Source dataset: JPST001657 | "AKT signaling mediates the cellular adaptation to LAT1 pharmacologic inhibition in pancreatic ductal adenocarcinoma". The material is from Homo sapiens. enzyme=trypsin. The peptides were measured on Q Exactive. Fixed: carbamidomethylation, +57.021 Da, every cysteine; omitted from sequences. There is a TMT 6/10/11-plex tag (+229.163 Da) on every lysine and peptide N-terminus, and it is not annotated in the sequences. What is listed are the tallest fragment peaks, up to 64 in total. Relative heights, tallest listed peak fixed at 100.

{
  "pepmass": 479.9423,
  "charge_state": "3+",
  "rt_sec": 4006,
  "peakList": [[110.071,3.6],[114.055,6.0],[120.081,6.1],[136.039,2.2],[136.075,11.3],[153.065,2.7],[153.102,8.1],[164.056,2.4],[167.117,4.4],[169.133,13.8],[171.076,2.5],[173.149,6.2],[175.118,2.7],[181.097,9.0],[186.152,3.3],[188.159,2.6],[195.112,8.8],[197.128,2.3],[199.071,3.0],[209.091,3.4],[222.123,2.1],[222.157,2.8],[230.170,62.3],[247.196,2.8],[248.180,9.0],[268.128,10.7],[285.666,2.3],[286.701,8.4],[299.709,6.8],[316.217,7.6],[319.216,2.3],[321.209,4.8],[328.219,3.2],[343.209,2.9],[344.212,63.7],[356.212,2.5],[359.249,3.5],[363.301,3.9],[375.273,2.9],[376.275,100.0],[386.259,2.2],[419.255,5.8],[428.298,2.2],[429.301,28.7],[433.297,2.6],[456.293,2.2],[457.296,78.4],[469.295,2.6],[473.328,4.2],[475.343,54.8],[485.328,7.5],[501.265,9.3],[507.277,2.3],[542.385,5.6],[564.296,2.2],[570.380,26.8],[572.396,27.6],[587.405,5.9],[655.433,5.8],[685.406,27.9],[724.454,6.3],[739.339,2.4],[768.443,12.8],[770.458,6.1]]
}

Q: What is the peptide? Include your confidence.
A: NLLDT[Phospho]PVK, probability 99%

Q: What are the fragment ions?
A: 376.275 is y1 | 457.296 is b2 | 344.212 is b1 | 230.170 is tag ion | 475.343 is y2 | 429.301 is a2 | 685.406 is b4 | 572.396 is y3 | 570.380 is b3 | 169.133 is int. PV-CO | 768.443 is b5-H3PO4 | 286.701 is y3++ | 316.217 is a1 | 770.458 is y5-H3PO4 | 655.433 is y4-H3PO4 | 542.385 is a3 | 359.249 is y1-NH3 | 328.219 is y4-H3PO4++ | 197.128 is int. PV

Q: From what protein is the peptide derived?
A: Methylcytosine dioxygenase TET2 (TET2, Q6N021), residues 1118 to 1125.

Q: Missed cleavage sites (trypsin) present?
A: No, none.

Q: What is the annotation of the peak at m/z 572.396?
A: m/z 572.396: y3, the last 3 residues (PVK), charge 1+.

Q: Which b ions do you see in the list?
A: b1, b2, b3 and b4.